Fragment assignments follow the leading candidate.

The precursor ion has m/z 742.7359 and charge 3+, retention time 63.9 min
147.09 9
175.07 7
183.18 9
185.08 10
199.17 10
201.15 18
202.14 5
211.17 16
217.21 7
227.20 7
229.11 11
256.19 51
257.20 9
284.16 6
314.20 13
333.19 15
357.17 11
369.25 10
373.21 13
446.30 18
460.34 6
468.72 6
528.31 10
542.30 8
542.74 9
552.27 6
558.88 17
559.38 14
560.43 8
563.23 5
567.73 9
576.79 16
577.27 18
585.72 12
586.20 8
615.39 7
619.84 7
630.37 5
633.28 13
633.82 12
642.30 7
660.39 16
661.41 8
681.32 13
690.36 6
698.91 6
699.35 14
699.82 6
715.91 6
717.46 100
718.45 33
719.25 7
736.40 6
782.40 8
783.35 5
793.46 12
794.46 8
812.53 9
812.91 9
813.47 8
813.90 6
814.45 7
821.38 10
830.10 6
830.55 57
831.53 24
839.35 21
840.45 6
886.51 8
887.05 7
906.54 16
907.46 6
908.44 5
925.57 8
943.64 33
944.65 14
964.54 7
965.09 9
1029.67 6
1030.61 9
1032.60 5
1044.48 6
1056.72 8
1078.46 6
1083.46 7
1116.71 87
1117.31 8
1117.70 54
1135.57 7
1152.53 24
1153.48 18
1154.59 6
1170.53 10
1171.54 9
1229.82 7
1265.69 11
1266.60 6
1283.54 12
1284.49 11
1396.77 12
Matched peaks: 175.07 is y1 +R; 333.19 is y3 +SA; 446.30 is y4 +L; 559.38 is y5 +I; 660.39 is y6 +T; 717.46 is y7 +G; 830.55 is y8 +I; 943.64 is y9 +L; 1056.72 is y10 +I; 229.11 is b2 +DL; 552.27 is b5 +HDA; 681.32 is b6 +E; 782.40 is b7 +T; 839.35 is b8 +G; 468.72 is b9(2+) +P; 1083.46 is b10 +F; 1170.53 is b11 +S; 585.72 is b11(2+); 1283.54 is b12 +I; 1396.77 is b13 +L; 698.91 is b13(2+); 812.53 is y8-18; 925.57 is y9-18; 211.17 is b2-18; 821.38 is b8-18; 1152.53 is b11-18; 576.79 is b11-18(2+); 633.28 is b12-18(2+); 201.15 is a2; 661.41 is y6 iso1; 718.45 is y7 iso1; 831.53 is y8 iso1; 840.45 is b8 iso1; 944.65 is y9 iso1; 1153.48 is b11-18 iso1; 1171.54 is b11 iso1; 1284.49 is b12 iso1
Interpretation: DLHDAETGPFSILIGTILSAR, probability 90%
Monoisotopic mass: 2225.1692 Da
Precursor error: +7.5 ppm
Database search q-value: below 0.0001
Source protein: Endonuclease III (nth, A9A543)
Protein's organism: Nitrosopumilus maritimus
Order not shown by the fragments: D1-L2, H3-A5, S19-A20

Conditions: Species sampled: Nitrosopumilus maritimus SCM1. Sample conditions: strain: SCM1; material: whole cells; medium: trace metal clean medium with 1 mM ammonia. The protease here was trypsin. Analysis was carried out on Orbitrap Fusion. The fragment scans are low resolution (about ±0.5 m/z).